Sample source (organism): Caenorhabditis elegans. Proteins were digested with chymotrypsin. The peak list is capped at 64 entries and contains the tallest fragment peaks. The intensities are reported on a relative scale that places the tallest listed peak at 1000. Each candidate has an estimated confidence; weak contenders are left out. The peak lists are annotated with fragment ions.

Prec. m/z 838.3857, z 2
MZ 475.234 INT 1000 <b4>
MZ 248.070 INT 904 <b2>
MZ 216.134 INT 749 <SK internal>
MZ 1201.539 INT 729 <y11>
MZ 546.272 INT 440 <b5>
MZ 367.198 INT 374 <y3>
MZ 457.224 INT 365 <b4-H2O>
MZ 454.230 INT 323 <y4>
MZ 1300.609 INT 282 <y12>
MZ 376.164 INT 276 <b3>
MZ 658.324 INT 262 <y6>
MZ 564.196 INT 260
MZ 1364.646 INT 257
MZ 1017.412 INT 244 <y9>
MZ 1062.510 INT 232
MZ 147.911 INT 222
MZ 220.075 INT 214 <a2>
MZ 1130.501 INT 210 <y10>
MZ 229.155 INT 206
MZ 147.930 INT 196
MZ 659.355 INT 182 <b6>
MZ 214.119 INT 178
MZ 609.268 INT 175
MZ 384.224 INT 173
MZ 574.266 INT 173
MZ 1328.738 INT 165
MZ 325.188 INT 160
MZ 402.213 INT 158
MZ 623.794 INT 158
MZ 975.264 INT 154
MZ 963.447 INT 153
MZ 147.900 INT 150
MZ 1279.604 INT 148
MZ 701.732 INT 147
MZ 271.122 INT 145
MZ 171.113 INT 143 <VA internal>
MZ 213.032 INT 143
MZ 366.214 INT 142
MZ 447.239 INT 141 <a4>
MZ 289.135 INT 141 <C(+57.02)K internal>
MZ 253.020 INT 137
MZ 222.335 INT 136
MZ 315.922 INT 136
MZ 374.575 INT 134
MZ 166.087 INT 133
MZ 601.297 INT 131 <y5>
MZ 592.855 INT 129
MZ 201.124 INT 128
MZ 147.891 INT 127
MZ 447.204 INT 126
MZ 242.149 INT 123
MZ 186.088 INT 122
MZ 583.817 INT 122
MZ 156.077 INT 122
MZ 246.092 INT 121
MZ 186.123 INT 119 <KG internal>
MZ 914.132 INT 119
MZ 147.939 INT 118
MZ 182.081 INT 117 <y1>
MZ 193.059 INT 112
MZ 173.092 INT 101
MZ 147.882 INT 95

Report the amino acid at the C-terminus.
Tyrosine [Y].

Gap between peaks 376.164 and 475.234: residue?
Here the gap is 99.070, a match for valine (V) with its residue mass of 99.068.

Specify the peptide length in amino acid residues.
Number of residues: 15.

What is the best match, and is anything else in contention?
1. SC(+57.02)KVAIDEDGFSKGY (99%)